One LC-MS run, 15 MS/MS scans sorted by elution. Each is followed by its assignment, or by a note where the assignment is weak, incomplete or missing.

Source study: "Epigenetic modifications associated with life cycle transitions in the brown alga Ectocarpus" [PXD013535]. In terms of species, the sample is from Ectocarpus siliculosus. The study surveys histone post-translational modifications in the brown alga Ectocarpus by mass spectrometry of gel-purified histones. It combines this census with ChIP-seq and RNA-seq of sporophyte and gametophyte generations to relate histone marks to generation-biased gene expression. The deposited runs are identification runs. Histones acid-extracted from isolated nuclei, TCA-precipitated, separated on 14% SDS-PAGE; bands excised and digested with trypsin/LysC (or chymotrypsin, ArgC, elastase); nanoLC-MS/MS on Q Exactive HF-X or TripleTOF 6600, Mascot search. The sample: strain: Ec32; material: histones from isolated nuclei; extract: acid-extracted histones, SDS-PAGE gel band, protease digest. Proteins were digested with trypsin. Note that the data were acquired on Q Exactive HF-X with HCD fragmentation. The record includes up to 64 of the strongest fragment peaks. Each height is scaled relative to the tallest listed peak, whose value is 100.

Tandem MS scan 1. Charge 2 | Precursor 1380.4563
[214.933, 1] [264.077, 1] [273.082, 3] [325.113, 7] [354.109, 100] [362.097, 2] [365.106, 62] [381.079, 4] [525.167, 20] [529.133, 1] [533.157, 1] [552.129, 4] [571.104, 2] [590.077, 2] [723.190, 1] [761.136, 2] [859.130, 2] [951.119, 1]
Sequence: no confident match

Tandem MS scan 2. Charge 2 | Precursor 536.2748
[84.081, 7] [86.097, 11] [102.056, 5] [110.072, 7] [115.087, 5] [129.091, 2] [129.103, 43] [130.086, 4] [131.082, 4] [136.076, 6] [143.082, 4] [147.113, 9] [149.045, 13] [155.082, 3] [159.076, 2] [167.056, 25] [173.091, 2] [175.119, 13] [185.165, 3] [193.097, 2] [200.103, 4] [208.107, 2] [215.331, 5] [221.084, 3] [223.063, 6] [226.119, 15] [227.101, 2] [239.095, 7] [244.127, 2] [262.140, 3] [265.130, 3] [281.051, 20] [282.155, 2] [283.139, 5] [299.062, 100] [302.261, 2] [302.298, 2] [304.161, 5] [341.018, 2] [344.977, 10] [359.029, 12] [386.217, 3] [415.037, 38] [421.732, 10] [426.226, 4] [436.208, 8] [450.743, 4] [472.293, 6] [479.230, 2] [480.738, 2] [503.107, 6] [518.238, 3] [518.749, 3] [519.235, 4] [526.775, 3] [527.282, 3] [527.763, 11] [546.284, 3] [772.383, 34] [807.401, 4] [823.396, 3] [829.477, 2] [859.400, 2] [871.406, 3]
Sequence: GNKPELEER
Assignment confidence: 0.75
Ions assigned: 772.383: y6 | 175.119: y1 | 86.097: imm(L/I) | 527.763: parent-NH3^2 | 84.081: imm(K-NH3) | 304.161: y2 | 283.139: b3-NH3 | 102.056: imm(E) | 450.743: y7^2 | 546.284: y4 | 282.155: b3-H2O

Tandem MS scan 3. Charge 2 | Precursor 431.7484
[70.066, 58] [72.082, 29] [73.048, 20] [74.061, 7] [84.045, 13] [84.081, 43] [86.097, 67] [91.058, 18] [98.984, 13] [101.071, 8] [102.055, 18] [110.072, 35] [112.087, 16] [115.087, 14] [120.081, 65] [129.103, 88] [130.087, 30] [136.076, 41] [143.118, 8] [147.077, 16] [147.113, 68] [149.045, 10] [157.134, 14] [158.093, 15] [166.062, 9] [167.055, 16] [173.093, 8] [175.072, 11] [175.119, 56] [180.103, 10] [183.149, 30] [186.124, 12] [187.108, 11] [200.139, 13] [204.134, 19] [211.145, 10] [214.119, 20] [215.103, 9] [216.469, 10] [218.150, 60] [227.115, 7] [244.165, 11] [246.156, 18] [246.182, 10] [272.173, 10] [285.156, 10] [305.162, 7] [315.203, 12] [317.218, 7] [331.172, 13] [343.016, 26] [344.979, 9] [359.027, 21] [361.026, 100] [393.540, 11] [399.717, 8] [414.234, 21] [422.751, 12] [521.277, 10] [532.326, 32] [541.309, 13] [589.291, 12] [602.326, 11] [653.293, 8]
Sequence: unidentified

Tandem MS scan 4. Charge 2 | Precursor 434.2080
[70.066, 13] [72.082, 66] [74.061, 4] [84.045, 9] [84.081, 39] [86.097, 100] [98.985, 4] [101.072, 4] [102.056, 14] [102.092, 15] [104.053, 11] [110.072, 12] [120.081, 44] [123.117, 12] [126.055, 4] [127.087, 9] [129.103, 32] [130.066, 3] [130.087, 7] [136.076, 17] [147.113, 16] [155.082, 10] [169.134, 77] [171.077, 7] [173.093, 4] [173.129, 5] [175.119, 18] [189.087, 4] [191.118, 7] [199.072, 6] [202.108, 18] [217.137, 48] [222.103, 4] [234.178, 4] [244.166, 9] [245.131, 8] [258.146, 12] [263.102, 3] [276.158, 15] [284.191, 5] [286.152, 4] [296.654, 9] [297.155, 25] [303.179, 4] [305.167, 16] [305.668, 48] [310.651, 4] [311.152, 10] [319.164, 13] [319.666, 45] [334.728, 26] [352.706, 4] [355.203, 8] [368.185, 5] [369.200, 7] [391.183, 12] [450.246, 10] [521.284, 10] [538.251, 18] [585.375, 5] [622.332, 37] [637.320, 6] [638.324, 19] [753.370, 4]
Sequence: ESIFDEK
Assignment confidence: 0.75
Ions assigned: 86.097: imm(L/I) | 120.081: imm(F) | 84.081: imm(K-NH3) | 129.103: y1-H2O | 538.251: y4 | 147.113: y1 | 276.158: y2 | 102.056: a1 | 258.146: y2-H2O | 391.183: y3 | 84.045: imm(E-H2O) | 130.087: y1-NH3 | 199.072: b2-H2O | 189.087: a2
Likely also present: LMTAFQR [z=2] - 175.119: y1 | 245.131: b2 | 303.179: y2 | 450.246: y3 | 521.284: y4 | 622.332: y5 | 753.370: y6

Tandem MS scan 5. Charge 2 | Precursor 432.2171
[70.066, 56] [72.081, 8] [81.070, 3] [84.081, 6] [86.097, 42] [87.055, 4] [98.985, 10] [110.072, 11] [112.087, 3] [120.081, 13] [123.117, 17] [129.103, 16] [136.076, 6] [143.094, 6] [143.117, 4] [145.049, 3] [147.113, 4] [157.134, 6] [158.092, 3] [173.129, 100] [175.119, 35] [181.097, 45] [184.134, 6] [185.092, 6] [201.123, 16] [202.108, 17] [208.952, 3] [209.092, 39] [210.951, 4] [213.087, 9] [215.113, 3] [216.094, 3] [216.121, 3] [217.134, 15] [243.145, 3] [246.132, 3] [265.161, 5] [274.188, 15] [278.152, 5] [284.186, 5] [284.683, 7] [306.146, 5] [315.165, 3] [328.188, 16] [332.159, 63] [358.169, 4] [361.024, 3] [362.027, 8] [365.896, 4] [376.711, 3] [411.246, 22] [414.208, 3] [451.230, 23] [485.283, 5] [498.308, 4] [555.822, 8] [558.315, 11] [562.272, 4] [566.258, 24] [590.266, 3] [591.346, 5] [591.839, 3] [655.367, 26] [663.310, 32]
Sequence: SLPDFER
Assignment confidence: 0.45
Ions assigned: 173.129: a2 | 332.159: y5^2 | 70.066: imm(P) | 86.097: imm(L/I) | 175.119: y1 | 663.310: y5 | 566.258: y4 | 451.230: y3 | 201.123: b2 | 120.081: imm(F) | 213.087: PD internal | 185.092: PD-CO internal | 112.087: imm(R-NH3) | 158.092: y1-NH3

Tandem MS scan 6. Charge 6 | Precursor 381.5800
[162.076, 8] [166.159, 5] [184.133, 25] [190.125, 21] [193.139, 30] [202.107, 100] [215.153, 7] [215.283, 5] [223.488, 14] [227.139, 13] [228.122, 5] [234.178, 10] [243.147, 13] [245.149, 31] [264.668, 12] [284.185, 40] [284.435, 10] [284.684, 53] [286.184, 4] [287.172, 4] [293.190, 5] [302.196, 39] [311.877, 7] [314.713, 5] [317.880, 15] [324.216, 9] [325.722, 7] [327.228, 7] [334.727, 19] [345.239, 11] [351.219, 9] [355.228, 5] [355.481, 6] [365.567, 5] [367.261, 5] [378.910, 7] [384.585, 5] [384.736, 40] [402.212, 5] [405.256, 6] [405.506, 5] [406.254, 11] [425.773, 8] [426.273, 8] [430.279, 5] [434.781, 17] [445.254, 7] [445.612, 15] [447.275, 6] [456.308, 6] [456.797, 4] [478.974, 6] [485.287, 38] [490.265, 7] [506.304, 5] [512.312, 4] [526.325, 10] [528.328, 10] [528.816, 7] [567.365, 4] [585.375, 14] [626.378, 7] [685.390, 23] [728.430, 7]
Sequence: unidentified

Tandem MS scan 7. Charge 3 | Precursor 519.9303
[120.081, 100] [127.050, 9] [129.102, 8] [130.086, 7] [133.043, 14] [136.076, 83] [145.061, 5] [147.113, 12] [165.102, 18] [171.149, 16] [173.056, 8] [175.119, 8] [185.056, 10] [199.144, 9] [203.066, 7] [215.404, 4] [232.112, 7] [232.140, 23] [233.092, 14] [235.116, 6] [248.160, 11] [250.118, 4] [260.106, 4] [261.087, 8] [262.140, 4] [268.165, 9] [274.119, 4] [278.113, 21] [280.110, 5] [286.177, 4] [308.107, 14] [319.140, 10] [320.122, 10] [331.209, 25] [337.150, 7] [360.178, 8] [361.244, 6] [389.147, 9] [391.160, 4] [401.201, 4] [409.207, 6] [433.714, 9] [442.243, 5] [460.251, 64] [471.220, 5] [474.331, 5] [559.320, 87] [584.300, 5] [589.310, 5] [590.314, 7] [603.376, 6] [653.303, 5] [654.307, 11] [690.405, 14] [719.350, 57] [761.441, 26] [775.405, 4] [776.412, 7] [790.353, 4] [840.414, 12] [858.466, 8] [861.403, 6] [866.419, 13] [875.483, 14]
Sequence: QAAAEILAEQEEQK
Assignment confidence: 0.50
Ions assigned: 147.113: y1 | 129.102: y1-H2O | 130.086: y1-NH3 | 861.403: y7 | 584.300: b6 | 471.220: b5 | 790.353: y6
Likely also present: YNASELLTK [z=2] - 248.160: y2 | 278.113: b2 | 361.244: y3 | 474.331: y4 | 690.405: y6 | 761.441: y7 | 875.483: y8

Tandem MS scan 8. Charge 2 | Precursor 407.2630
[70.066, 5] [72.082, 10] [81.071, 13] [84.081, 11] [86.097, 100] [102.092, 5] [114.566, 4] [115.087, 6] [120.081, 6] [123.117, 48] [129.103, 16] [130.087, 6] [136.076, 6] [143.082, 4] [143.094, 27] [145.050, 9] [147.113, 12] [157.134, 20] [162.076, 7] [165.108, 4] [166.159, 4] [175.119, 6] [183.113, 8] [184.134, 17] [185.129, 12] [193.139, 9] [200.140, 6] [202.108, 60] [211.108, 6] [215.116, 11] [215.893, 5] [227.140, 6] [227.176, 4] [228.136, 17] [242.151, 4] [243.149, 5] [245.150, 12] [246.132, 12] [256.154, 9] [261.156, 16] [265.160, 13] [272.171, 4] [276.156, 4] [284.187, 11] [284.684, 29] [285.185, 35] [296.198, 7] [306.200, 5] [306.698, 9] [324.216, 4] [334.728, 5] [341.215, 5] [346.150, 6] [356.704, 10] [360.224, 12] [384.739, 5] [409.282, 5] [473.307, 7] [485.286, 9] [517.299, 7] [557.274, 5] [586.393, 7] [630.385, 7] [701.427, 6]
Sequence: LNLLVNK
Assignment confidence: 0.75
Ions assigned: 86.097: imm(L/I) | 285.185: y5-NH3^2 | 228.136: b2 | 261.156: y2 | 129.103: y1-H2O | 360.224: y3 | 147.113: y1 | 84.081: imm(K-NH3) | 72.082: imm(V) | 586.393: y5 | 473.307: y4 | 130.087: y1-NH3 | 200.140: a2 | 211.108: b2-NH3 | 341.215: b3

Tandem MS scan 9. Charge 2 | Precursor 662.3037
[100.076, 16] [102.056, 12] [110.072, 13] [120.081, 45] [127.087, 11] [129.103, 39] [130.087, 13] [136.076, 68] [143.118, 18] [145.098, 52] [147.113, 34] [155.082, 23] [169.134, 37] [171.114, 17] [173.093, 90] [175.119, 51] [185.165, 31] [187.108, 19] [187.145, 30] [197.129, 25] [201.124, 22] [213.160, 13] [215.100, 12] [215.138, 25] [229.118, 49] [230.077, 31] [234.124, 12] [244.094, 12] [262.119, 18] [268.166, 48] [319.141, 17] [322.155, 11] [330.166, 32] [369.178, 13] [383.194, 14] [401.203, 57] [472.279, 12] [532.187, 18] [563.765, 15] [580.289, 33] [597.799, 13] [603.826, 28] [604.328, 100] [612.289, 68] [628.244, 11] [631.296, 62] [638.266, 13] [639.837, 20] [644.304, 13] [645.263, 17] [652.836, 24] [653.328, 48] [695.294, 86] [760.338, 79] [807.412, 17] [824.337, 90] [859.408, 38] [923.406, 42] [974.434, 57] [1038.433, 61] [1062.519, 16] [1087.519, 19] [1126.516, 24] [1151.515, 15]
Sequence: no reliable match

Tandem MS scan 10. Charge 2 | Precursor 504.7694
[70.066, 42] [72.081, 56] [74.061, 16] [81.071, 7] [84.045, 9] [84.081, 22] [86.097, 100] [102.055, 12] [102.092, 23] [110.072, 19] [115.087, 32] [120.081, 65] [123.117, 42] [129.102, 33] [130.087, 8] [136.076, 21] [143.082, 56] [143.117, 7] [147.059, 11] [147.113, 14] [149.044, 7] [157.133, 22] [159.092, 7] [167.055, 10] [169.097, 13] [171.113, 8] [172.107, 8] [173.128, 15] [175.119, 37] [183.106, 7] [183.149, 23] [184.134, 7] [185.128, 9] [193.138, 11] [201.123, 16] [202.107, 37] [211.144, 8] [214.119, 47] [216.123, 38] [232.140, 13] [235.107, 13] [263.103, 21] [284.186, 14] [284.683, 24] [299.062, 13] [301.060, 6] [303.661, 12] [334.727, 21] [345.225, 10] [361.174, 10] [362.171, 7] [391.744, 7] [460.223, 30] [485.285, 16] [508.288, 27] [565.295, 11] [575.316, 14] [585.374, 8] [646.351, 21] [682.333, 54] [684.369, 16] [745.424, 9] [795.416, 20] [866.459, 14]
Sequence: not identified

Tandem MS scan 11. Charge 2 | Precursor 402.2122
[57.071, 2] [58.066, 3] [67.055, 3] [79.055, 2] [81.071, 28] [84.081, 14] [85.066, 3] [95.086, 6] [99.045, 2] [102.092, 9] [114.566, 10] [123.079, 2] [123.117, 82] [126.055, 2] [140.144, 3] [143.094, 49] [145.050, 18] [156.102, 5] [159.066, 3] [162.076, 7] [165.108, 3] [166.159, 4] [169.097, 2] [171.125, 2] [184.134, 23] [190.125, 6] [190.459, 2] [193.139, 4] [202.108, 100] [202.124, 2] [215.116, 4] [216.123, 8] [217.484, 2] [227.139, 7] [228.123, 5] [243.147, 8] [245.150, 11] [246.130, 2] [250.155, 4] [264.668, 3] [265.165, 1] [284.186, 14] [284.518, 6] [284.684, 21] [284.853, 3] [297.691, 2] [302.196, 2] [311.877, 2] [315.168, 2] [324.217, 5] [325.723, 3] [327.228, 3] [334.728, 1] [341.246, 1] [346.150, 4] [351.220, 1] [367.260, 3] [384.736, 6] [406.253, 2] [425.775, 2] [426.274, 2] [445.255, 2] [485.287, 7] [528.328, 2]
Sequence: none found

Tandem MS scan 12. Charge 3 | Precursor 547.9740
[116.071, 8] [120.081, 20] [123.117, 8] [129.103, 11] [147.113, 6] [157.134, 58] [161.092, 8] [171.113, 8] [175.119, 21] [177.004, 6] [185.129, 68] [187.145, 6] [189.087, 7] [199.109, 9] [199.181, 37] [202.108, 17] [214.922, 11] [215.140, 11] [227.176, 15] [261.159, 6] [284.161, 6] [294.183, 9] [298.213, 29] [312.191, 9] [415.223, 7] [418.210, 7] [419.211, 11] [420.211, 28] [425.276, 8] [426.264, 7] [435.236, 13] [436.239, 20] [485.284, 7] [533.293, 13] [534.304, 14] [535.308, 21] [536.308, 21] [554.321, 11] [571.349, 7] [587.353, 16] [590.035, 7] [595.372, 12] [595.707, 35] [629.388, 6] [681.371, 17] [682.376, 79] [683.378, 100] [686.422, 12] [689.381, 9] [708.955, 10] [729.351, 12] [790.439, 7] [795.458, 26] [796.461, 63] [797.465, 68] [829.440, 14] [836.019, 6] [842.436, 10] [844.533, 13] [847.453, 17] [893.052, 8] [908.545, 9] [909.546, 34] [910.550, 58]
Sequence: no peptide assigned

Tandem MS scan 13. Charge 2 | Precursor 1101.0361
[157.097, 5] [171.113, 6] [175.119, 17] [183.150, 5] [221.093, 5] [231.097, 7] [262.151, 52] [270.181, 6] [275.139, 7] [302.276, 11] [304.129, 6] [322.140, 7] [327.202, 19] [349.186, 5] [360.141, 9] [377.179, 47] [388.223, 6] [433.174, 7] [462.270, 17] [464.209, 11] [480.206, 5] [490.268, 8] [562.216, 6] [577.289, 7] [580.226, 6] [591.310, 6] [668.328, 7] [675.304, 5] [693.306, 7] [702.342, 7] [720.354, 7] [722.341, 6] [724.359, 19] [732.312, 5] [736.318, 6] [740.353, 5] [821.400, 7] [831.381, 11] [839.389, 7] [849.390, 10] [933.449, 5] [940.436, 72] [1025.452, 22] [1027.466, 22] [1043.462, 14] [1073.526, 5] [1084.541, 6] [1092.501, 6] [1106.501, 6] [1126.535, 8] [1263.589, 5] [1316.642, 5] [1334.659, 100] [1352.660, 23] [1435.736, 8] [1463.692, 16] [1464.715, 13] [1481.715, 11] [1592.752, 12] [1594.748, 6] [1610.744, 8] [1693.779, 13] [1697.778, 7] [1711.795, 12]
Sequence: no reliable match

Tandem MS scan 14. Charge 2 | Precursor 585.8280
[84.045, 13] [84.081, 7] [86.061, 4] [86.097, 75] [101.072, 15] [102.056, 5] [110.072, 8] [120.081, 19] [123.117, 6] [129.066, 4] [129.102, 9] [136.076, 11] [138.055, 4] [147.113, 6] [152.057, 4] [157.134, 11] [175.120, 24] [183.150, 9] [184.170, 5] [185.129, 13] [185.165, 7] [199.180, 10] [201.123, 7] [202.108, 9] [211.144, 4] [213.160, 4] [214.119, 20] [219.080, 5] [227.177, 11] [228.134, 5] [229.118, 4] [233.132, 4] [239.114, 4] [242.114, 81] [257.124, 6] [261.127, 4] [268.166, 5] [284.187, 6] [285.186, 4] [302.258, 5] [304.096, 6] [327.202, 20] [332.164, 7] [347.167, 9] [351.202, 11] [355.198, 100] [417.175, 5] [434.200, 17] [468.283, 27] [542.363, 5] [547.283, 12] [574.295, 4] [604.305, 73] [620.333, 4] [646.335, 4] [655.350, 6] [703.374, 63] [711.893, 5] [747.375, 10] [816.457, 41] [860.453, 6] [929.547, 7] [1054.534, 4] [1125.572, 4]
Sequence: no reliable match

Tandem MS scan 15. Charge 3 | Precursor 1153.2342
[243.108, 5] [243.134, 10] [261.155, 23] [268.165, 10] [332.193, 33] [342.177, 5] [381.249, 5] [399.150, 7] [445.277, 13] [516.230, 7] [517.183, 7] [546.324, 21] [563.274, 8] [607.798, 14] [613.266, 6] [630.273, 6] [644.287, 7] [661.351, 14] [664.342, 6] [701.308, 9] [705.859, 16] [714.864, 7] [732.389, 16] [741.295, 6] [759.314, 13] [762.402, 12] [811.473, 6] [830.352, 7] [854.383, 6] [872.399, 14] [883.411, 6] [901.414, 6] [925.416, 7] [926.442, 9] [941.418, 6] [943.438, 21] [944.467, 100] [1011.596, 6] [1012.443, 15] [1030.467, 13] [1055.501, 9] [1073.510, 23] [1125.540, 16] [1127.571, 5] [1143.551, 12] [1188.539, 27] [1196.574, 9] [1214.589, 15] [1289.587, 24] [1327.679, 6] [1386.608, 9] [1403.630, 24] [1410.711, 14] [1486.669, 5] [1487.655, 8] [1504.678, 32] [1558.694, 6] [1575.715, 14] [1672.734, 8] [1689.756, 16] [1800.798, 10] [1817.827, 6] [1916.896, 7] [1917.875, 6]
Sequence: none found